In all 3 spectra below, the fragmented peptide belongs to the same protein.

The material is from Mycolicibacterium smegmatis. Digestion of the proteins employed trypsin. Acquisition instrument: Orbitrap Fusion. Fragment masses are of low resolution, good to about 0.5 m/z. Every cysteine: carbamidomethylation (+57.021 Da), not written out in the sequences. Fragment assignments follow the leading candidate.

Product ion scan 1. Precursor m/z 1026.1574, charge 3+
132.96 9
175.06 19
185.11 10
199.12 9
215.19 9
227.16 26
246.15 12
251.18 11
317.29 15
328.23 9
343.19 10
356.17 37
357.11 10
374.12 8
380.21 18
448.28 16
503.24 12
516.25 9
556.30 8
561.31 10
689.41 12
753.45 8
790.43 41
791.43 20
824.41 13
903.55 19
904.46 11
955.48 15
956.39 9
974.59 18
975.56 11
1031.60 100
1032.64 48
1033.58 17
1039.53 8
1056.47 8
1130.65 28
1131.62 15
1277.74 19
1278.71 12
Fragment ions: y10+ = 1031.60, y10+ isotope = 1032.64, y7+ = 790.43, y11+ = 1130.65, y7+ isotope = 791.43, y12+ = 1277.74, y1+ = 175.06, y8+ = 903.55, b3+ = 380.21, y9+ = 974.59, y4+ = 448.28, b8+ = 955.48, y11+ isotope = 1131.62, y3+ = 317.29, b7+ = 824.41, y2+ = 246.15, y12+ isotope = 1278.71, y6+ = 689.41, y8+ isotope = 904.46, y9+ isotope = 975.56, b2+ = 251.18, y5+ = 561.31, y10++ = 516.25, b8+ isotope = 956.39, b6+ = 753.45, b9-NH3+ = 1039.53, b9+ = 1056.47
Putative peptide: LHEPFEAMTIDCPEEFVGAITQLMAAR
Chance of being right: 0.99

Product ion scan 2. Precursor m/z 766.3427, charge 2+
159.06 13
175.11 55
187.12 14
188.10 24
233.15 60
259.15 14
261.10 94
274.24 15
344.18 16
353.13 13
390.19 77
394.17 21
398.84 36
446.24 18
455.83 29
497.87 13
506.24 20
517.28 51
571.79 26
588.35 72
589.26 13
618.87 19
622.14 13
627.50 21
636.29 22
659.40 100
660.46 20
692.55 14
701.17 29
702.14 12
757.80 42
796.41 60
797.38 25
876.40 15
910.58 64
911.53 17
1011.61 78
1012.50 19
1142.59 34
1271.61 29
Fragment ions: y6+ = 659.40, b2+ = 261.10, y9+ = 1011.61, b3+ = 390.19, y5+ = 588.35, y8+ = 910.58, y7+ = 796.41, a2+ = 233.15, y1+ = 175.11, y4+ = 517.28, y7++ = 398.84, y10+ = 1142.59, y8++ = 455.83, y12++ = 701.17, y11+ = 1271.61, y10++ = 571.79, y7+ isotope = 797.38, y11++ = 636.29, y11-H2O++ = 627.50, y6+ isotope = 660.46, y9++ = 506.24, y9+ isotope = 1012.50, y8+ isotope = 911.53, y2+ = 274.24, y5+ isotope = 589.26, b5+ = 622.14, W immonium = 159.06
Putative peptide: MEEMTNHAAGWVR
Chance of being right: 0.99

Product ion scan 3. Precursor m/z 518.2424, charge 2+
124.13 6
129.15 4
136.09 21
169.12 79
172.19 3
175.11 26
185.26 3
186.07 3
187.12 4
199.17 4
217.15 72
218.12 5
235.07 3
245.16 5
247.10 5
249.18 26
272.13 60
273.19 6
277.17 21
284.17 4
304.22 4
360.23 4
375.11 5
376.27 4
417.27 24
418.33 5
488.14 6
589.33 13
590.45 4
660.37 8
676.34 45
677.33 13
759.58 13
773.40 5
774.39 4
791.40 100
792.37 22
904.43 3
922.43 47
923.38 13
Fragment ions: y7+ = 791.40, a2+ = 217.15, y8+ = 922.43, y6+ = 676.34, y1+ = 175.11, y3+ = 417.27, y7+ isotope = 792.37, y5+ = 589.33, y8+ isotope = 923.38, y6+ isotope = 677.33, b2+ = 245.16, y7-H2O+ = 773.40, y3+ isotope = 418.33, y2+ = 304.22, b3+ = 360.23, y5+ isotope = 590.45, y8-H2O+ = 904.43
Putative peptide: IMDSGDLER
Chance of being right: 0.99

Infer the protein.
Large ribosomal subunit assembly factor BipA (typA, I7G6X1).

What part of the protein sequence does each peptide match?
IMDSGDLER (45-53), LHEPFEAMTIDCPEEFVGAITQLMAAR (422-448), MEEMTNHAAGWVR (452-464).

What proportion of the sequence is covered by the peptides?
49 of 633 residues covered (8%).